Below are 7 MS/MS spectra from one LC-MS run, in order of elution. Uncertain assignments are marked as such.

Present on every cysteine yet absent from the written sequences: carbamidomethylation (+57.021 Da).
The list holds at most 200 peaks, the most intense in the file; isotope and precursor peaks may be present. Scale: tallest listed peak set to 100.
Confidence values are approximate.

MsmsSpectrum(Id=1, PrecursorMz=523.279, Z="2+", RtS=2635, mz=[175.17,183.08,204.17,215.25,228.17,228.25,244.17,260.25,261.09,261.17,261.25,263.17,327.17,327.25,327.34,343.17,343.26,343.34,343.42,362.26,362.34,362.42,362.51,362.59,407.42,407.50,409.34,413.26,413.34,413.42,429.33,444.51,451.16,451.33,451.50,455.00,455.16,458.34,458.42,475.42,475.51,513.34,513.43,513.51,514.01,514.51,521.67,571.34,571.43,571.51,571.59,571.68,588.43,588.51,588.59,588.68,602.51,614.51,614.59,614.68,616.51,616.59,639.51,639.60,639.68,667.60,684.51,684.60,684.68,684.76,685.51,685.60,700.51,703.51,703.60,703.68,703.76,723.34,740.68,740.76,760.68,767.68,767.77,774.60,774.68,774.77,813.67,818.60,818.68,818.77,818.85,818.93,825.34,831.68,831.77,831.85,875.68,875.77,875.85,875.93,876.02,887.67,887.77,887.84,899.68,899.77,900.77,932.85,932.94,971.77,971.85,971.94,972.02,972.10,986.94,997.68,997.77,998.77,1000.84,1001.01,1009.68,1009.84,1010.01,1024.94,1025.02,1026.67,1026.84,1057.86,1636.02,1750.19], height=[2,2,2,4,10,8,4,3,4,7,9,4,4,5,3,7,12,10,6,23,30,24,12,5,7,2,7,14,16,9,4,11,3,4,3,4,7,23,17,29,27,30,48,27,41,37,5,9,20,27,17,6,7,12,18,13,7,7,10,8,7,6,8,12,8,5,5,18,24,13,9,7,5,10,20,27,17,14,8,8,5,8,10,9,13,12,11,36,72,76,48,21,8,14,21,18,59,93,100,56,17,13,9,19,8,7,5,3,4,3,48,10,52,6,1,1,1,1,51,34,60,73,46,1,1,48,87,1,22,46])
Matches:
1. NLDDLISKGA [65%]
Peak annotations: y_4 362.34 | y_5 475.42 | y_6 588.59 | y_7 703.68 | y_8 818.77 | b_2 228.17 | b_3 343.26 | b_4 458.34 | b_5 571.51 | b_6 684.68 | b_8 899.68 | b_6-NH3 667.60 | parent-H2O++ 514.01

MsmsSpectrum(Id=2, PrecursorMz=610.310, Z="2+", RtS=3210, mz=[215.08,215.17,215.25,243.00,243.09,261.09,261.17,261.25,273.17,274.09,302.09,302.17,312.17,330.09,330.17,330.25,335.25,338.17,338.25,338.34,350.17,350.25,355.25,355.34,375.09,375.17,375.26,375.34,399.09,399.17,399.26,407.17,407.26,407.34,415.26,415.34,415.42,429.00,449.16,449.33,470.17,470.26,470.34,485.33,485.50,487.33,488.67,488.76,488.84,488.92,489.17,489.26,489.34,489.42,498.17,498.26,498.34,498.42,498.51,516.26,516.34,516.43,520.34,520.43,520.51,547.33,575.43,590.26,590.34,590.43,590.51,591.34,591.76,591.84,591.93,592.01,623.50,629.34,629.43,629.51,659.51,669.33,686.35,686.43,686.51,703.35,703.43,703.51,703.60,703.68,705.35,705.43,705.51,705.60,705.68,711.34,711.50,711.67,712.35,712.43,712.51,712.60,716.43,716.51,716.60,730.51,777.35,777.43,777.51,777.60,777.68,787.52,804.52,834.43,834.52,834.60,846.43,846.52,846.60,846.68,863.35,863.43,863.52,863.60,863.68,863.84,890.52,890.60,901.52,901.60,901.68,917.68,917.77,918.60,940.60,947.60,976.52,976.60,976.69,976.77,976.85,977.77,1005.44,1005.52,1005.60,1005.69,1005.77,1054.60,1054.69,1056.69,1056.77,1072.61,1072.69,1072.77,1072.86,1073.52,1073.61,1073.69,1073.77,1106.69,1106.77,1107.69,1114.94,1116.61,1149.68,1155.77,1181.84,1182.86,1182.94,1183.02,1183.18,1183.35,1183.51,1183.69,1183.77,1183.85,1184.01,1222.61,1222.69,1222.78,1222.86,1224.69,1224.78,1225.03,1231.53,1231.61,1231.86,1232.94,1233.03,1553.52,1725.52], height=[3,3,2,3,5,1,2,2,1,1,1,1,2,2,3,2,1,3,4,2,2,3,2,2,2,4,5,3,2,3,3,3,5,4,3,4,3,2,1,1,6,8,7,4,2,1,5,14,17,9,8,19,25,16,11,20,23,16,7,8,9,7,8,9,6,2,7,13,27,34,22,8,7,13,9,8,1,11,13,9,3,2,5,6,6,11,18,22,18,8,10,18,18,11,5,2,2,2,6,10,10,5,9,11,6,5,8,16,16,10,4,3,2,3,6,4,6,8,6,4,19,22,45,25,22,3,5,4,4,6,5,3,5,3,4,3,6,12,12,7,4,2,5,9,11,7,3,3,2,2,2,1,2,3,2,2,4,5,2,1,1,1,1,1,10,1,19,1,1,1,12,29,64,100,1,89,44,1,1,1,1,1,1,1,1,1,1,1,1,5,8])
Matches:
1. ELLCLTNNNK picked at isotope +1 [80%]
Peak annotations: y_2 261.17 | y_3 375.26 | y_4 489.34 | y_5 590.43 | y_6 703.51 | y_7 863.52 | y_8 976.69 | y_8++ 488.84 | b_4 516.34 | b_5 629.43 | b_6 730.51 | y_6-NH3 686.43 | y_7-NH3 846.52 | b_3-H2O 338.25 | b_4-H2O 498.34 | b_6-H2O 712.43 | b_8-H2O 940.60 | b_9-H2O 1054.60 | a_2 215.17

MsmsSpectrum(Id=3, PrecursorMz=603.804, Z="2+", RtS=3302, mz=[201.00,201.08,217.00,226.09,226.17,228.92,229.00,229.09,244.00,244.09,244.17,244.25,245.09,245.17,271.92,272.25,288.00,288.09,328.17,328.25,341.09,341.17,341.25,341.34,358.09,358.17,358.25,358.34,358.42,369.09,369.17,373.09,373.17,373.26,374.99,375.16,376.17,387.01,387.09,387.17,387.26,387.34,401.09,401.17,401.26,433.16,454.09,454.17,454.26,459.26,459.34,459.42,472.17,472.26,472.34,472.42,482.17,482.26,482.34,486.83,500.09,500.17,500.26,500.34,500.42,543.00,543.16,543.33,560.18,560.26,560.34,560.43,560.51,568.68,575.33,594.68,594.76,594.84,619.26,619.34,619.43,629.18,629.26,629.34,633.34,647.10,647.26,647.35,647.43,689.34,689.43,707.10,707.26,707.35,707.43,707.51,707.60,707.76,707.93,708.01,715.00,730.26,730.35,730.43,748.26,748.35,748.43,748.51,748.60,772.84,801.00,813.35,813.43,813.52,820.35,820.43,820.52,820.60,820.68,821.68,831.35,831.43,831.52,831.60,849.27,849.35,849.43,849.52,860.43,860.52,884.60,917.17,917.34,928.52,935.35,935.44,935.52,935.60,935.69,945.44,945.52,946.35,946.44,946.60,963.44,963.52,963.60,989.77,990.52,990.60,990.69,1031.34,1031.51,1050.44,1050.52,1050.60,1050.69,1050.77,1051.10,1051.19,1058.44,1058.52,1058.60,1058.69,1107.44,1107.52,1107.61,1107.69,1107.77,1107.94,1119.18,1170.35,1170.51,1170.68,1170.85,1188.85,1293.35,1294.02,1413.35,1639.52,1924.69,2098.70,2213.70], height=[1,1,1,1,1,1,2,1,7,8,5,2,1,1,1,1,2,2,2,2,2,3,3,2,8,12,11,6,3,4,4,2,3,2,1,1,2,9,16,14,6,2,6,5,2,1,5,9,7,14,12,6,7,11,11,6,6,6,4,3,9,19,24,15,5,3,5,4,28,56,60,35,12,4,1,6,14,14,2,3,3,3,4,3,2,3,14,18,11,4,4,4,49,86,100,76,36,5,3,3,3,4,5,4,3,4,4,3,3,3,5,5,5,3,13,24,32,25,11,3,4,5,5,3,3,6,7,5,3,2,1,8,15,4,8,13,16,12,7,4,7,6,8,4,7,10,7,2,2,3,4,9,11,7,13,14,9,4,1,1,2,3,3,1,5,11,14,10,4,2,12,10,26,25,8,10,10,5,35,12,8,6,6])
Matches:
1. VGDDLFTTNPK [99%]
Modifications: none
Cleavages seen: 9 of 10
Peak annotations: y_3 358.17 | y_4 459.26 | y_5 560.34 | y_6 707.43 | y_7 820.52 | y_8 935.52 | y_9 1050.60 | y_10 1107.61 | b_4 387.09 | b_5 500.26 | b_6 647.35 | b_7 748.35 | b_8 849.43 | b_9 963.52 | y_3-NH3 341.25 | y_5-NH3 543.33 | y_6-H2O 689.43 | b_4-H2O 369.09 | b_5-H2O 482.26 | b_6-H2O 629.26 | b_7-H2O 730.35 | b_8-H2O 831.43 | b_9-H2O 945.52 | b_9-NH3 946.44 | a_5 472.26 | a_6 619.34 | y_2 or a_3 244.09 | parent-H2O++ 594.84

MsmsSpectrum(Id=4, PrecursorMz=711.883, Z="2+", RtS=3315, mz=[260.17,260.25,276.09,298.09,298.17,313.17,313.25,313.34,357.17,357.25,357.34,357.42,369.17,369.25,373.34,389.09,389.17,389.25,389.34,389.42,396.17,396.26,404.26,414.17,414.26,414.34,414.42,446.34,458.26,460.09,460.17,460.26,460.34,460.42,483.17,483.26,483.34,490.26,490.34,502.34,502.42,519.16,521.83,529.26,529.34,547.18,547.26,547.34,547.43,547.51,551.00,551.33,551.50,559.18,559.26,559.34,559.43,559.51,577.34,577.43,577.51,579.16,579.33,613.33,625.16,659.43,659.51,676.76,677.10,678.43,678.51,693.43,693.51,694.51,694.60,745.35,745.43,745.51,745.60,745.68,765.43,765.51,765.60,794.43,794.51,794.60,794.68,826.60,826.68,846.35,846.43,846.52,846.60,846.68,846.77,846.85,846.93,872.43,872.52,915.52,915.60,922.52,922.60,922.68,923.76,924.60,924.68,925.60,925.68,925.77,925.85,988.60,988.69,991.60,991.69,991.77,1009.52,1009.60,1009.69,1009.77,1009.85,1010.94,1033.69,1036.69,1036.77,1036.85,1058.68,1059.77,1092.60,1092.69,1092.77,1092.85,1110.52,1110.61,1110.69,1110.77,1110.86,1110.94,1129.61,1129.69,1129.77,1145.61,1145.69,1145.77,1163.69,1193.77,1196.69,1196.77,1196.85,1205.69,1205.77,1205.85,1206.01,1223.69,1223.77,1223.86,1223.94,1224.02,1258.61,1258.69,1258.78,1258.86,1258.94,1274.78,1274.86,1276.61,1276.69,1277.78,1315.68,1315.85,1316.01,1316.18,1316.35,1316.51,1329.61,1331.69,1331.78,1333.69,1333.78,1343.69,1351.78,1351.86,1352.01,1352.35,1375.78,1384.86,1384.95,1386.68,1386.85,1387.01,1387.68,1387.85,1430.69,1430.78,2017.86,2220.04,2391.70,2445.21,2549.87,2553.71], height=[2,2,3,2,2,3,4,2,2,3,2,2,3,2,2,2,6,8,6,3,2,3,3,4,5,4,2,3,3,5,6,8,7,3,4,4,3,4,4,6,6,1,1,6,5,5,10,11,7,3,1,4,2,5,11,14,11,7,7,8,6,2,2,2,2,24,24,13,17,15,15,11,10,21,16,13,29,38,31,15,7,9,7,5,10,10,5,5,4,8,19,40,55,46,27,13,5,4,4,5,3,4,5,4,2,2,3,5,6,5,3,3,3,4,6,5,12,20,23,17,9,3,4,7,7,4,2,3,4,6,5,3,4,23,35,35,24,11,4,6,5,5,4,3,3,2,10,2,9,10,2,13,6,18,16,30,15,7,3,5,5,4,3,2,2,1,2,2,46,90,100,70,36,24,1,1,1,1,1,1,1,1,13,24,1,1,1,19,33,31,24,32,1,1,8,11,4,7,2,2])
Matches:
1. AQITYTSPATITR [90%]
Modifications: none
Cleavages seen: 9 of 12
Peak annotations: y_3 389.25 | y_4 490.34 | y_7 745.51 | y_8 846.60 | y_9 1009.69 | y_10 1110.77 | y_11 1223.86 | y_12 1352.01 | y_12++ 676.76 | b_3 313.25 | b_4 414.26 | b_5 577.43 | b_6 678.43 | b_7 765.51 | y_9-H2O 991.69 | y_10-H2O 1092.69 | y_11-H2O 1205.85 | b_4-H2O 396.26 | b_5-H2O 559.34 | b_9-H2O 915.52 | b_11-H2O 1129.69

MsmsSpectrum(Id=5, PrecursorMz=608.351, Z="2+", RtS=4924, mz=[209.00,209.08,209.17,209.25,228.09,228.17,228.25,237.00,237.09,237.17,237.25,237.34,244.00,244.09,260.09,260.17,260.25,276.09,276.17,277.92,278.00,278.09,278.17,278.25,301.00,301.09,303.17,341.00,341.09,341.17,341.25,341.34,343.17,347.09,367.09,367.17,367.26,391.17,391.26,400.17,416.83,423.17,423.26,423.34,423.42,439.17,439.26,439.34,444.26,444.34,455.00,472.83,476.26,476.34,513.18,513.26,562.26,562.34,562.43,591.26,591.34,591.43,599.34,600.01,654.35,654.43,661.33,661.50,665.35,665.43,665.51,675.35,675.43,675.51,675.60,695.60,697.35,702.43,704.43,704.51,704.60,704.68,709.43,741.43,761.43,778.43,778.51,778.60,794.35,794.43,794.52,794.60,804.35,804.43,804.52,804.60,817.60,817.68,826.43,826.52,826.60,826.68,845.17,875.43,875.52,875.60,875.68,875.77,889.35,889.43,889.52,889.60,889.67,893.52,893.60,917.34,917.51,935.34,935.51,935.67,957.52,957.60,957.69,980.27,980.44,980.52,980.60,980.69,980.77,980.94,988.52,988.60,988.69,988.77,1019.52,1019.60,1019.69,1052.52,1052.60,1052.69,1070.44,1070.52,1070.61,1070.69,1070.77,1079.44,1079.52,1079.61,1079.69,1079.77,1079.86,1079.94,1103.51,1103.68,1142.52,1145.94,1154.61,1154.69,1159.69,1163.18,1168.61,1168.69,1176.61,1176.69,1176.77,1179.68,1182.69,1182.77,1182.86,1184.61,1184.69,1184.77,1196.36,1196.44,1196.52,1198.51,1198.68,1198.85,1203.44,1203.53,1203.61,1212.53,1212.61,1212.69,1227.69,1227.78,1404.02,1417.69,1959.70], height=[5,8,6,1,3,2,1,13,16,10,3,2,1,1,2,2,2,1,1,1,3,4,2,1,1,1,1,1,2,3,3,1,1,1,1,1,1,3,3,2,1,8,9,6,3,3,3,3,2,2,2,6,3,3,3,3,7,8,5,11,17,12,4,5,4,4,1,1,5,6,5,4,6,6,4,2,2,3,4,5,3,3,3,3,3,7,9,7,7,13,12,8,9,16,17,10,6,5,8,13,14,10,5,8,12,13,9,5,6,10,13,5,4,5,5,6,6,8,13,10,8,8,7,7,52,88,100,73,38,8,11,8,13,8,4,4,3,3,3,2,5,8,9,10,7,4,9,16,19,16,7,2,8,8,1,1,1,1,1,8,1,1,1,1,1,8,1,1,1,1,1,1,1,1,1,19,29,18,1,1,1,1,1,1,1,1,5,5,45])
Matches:
1. LNLAEISNLTK [60%]
Peak annotations: y_5 562.34 | y_6 675.43 | y_7 804.52 | y_8 875.60 | y_9 988.69 | b_2 228.09 | b_3 341.25 | b_6 654.43 | b_7 741.43 | b_10-NH3 1052.52

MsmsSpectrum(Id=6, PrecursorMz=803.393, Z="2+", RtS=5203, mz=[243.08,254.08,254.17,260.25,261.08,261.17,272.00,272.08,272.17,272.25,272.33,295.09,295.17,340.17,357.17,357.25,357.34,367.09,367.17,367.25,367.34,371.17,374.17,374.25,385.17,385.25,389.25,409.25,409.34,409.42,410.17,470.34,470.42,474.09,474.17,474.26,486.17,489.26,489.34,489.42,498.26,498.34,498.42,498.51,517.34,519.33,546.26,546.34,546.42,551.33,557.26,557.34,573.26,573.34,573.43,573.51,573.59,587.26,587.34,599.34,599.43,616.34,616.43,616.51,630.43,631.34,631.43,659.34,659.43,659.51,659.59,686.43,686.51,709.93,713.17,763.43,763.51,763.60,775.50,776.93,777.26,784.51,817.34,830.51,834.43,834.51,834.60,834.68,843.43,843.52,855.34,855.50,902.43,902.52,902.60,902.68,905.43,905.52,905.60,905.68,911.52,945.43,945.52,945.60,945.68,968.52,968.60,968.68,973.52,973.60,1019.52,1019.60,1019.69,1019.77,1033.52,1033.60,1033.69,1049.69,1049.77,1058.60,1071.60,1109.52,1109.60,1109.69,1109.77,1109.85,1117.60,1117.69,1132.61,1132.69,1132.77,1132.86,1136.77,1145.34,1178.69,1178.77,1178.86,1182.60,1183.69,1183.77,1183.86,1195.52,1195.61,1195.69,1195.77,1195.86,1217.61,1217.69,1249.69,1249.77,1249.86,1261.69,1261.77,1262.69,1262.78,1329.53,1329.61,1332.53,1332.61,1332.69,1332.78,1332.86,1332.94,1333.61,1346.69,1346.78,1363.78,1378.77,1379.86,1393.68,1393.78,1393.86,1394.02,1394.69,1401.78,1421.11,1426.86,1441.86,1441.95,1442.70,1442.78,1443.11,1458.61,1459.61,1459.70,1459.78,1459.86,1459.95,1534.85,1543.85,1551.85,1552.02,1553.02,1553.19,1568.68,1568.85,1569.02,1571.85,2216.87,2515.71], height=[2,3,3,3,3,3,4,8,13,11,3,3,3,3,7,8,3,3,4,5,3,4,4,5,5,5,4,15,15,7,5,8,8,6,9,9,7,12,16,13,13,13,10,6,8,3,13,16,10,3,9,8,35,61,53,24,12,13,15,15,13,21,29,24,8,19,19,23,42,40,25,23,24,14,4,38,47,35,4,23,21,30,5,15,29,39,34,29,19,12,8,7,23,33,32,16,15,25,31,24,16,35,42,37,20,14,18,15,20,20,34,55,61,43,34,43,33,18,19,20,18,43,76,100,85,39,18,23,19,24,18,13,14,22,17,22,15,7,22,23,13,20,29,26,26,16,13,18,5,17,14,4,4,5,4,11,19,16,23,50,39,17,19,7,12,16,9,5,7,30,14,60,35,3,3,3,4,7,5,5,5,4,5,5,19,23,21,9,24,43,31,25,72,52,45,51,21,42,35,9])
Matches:
1. DDNELNAAFNLELK [90%]
Modifications: none
Cleavages seen: 10 of 13
Peak annotations: y_2 260.25 | y_3 389.25 | y_5 616.43 | y_6 763.51 | y_7 834.51 | y_8 905.60 | y_9 1019.69 | y_10 1132.69 | y_11 1261.77 | y_11++ 631.43 | b_4 474.17 | b_5 587.34 | b_8 843.43 | b_11 1217.69 | b_12 1346.78 | b_13 1459.78 | y_5-NH3 599.43 | b_9-NH3 973.52 | b_12-NH3 1329.61 | b_13-H2O 1441.86

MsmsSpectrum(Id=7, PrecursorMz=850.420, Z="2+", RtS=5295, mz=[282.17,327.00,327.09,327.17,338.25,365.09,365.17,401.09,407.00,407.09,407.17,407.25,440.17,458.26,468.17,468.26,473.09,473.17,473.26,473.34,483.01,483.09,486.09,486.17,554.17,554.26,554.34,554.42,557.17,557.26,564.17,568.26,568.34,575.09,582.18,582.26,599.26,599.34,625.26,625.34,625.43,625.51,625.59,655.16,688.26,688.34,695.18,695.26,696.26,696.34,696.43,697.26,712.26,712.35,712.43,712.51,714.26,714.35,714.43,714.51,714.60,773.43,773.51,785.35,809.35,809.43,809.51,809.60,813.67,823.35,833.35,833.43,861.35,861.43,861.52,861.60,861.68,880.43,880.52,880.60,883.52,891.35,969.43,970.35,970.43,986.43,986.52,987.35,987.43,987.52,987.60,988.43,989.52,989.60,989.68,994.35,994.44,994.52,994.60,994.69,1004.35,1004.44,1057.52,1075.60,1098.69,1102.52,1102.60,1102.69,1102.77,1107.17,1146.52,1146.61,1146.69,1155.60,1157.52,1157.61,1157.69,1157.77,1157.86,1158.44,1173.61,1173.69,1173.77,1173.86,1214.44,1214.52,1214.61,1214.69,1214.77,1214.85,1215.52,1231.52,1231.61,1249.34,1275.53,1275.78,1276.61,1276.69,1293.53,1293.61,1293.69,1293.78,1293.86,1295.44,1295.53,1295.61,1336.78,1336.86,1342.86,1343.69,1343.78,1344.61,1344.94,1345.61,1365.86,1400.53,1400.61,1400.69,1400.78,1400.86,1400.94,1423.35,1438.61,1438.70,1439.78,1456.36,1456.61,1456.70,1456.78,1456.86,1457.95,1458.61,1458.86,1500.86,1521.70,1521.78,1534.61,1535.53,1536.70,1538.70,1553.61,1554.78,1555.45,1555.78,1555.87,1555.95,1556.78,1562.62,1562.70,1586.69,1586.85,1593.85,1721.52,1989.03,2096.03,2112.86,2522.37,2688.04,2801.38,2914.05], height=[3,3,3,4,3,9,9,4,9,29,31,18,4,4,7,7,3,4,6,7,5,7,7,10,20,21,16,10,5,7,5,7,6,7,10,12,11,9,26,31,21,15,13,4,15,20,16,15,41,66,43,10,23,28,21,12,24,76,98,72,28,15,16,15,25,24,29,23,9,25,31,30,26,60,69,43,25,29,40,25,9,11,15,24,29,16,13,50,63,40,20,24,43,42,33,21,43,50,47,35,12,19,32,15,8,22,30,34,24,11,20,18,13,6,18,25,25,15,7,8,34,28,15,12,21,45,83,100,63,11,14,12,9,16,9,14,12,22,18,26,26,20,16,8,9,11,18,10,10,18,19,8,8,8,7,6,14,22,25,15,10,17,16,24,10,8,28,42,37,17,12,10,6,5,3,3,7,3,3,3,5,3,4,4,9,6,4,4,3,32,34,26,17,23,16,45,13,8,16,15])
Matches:
1. IGEGEGYNALAAFYPK [99%]
Modifications: none
Cleavages seen: 14 of 15
Peak annotations: y_3 407.17 | y_4 554.26 | y_5 625.34 | y_6 696.34 | y_7 809.51 | y_8 880.52 | y_9 994.52 | y_10 1157.69 | y_11 1214.69 | y_12 1343.78 | y_13 1400.78 | y_15 1586.85 | b_5 486.17 | b_9 891.35 | b_10 1004.44 | b_11 1075.60 | b_12 1146.52 | b_13 1293.61 | b_14 1456.70 | b_15 1553.61 | b_3-H2O 282.17 | b_5-H2O 468.17 | b_7-H2O 688.34 | b_10-H2O 986.43 | b_10-NH3 987.43 | b_11-H2O 1057.52 | b_13-H2O 1275.53 | b_13-NH3 1276.69 | b_14-H2O 1438.70 | a_5 458.26 | y_12 M+1 1344.61 | b_14-H2O M+1 1439.78 | b_15 M+1 1554.78

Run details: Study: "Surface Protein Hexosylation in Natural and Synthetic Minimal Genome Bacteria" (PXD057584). Organisms in this study: Mycoplasmoides genitalium G37 and Mycoplasma mycoides subsp. capri str. GM12. The study tests whether the surface protein hexosylation system, which uses hexoses cleaved from exogenous oligosaccharides, is conserved in minimal-genome mycoplasmas, including the synthetic minimal bacterium JCVI-Syn3A. Membrane-enriched proteins were digested and analysed by LC-MS/MS to find hexosylated peptides and sites. Stationary-phase cells grown in SP4 with maltose, PBS-washed, osmotically lysed, membranes pelleted at 36,000 x g; Rapigest, reduction/alkylation, trypsin/Lys-C digest, C18 cleanup; nanoLC C18 on Orbitrap Velos Pro, top-18 CID DDA. The sample: strain: JCVI-Syn3A; material: membrane-enriched cell fraction; genotype: synthetic minimal genome; medium: SP4 medium with 3 mg/mL maltose; time: stationary phase; extract: trypsin/Lys-C digest, C18 cleanup. Digestion was done with trypsin. Instrument used: LTQ Orbitrap Velos Pro. Fragment m/z values are accurate only to about 0.5.